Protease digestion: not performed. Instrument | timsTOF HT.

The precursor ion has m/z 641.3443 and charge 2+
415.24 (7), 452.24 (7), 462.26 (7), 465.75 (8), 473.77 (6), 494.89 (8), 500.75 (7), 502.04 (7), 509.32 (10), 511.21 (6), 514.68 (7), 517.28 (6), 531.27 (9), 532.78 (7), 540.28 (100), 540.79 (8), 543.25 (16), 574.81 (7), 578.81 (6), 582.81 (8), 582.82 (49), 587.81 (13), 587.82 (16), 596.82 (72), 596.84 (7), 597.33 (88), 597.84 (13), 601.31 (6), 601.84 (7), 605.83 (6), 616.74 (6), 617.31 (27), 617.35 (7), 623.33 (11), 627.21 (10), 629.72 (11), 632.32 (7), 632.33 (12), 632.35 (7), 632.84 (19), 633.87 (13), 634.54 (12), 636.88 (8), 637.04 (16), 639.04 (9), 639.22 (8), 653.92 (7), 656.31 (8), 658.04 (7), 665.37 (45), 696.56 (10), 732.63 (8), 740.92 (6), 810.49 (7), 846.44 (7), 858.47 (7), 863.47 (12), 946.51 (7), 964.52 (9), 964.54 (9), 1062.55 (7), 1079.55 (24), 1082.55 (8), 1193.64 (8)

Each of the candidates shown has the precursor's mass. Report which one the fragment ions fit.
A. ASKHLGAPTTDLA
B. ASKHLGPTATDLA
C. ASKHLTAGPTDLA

A, namely ASKHLGAPTTDLA. Matched ions (b and y): 9 for A, 7 for B and 7 for C.

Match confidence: very strong
Matched peaks: 531.27 b11-H2O++ | 540.28 b11++ | 587.81 b12-H2O++ | 596.82 b12++ | 597.33 b12++ isotope | 605.83 y12++ | 617.31 y6 | 632.33 parent-H2O++ | 665.37 b7 | 846.44 b9-NH3 | 858.47 y9 | 863.47 b9 | 946.51 b10-H2O | 964.52 b10 | 1079.55 b11